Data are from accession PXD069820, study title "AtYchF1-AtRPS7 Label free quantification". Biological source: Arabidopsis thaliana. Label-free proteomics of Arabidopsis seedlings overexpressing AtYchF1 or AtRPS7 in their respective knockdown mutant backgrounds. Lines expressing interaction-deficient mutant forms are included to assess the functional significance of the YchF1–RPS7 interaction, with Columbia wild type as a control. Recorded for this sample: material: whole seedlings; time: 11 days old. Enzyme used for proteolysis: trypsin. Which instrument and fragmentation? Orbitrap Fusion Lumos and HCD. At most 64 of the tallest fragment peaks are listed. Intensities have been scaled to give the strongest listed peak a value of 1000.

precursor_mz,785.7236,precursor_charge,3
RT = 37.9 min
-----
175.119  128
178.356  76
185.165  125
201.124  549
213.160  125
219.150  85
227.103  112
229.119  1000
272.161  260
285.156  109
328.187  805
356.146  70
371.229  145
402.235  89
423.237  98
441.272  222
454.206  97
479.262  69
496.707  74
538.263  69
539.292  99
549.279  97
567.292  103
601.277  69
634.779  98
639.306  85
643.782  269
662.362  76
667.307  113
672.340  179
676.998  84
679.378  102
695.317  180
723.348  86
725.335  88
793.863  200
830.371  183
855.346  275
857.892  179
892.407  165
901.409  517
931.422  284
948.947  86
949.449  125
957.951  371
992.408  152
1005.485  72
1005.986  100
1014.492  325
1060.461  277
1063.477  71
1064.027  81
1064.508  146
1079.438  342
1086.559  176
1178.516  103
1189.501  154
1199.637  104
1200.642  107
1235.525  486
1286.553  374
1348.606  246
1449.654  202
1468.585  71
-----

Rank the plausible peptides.
DLVLLSGAHTIGVSHC(cam)SSMNTR
Reliability: confident

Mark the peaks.
* 229.119 = b2+
* 328.187 = b3+
* 201.124 = a2+
* 901.409 = y17++
* 1235.525 = y11+
* 957.951 = y18++
* 1079.438 = y9+
* 1014.492 = y19++
* 855.346 = y7+
* 272.161 = int(TIG)
* 1348.606 = y12+
* 441.272 = b4+
* 1449.654 = y13+
* 793.863 = y14++
* 695.317 = y6+
* 857.892 = y16++
* 892.407 = y17-H2O++
* 992.408 = y8+
* 371.229 = int(LLSG)
* 175.119 = y1+
* 185.165 = int(LV-CO)
* 213.160 = int(LV)
* 949.449 = y18-H2O++ M+1
* 1178.516 = y10+
* 1005.986 = y19-NH3++
* 725.335 = y13++
* 948.947 = y18-H2O++
* 1064.027 = y20++
* 496.707 = y8++
* 1005.485 = y19-H2O++
Likely also present: LGNPEETYEDFTR (2+, m/z 785.86): b3+ 285.156, y3+ 423.237, y4+ 538.263, y5+ 667.307, y6+ 830.371, y7+ 931.422, y8+ 1060.461, y9+ 1189.501, y10+ 1286.553